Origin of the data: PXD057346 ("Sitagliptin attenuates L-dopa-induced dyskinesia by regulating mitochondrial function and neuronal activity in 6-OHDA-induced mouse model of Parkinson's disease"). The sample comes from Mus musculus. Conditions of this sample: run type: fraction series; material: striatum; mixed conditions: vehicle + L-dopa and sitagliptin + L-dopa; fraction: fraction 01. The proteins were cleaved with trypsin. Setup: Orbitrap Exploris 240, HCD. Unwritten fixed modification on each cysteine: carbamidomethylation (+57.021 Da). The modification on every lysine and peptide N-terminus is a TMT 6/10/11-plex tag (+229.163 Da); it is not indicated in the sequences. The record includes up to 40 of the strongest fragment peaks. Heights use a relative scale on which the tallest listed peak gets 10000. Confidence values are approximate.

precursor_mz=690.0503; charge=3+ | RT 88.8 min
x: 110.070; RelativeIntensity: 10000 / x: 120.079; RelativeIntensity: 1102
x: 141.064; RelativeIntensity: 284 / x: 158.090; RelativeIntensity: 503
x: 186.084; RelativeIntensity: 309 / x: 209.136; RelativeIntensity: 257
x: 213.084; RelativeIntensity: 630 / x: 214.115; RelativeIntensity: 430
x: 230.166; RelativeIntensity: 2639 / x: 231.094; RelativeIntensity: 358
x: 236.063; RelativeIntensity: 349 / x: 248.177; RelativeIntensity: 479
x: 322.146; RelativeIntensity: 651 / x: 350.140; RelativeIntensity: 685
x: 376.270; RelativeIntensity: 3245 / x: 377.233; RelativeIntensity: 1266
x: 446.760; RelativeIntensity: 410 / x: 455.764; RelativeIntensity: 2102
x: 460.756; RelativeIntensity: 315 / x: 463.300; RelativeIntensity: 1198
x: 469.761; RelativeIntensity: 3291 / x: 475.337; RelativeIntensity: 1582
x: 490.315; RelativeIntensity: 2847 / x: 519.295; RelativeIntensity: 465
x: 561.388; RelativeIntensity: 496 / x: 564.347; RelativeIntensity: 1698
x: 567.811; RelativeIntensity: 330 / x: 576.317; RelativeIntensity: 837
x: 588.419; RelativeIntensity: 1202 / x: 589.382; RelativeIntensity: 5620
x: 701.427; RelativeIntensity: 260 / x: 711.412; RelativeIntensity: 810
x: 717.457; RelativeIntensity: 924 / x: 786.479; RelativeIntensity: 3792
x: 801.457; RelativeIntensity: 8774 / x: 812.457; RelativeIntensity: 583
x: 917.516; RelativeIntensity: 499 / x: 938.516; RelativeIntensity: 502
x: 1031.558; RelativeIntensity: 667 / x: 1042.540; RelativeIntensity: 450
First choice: FLVPDHVNMS[Dehydrated]ELVK, 90%
Modified residues: dehydration on S10; Chemical formula: C90[13C]8H156N20[15N]2O24S; Monoisotopic mass: 2067.1593 Da; Mass error: -14.6 ppm; Cleavages seen: 12 of 13; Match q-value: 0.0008; Protein's organism: Mus musculus; Order not fixed by the main ion series: P4-D5
Annotated peaks:
immonium H 110.070
immonium F 120.079
int(PD) 213.084
int(VN) 214.115
whole tag 230.166
int(PDH) 350.140
y1 376.270
b1 377.233
b6-H2O²⁺ 460.756
b6²⁺ 469.761
y2 475.337
b2 490.315
b7²⁺ 519.295
a3 561.388
b8²⁺ 576.317
y3 588.419
b3 589.382
y4 717.457
y5 786.479
b5 801.457
y6 917.516
b6 938.516
y7 1031.558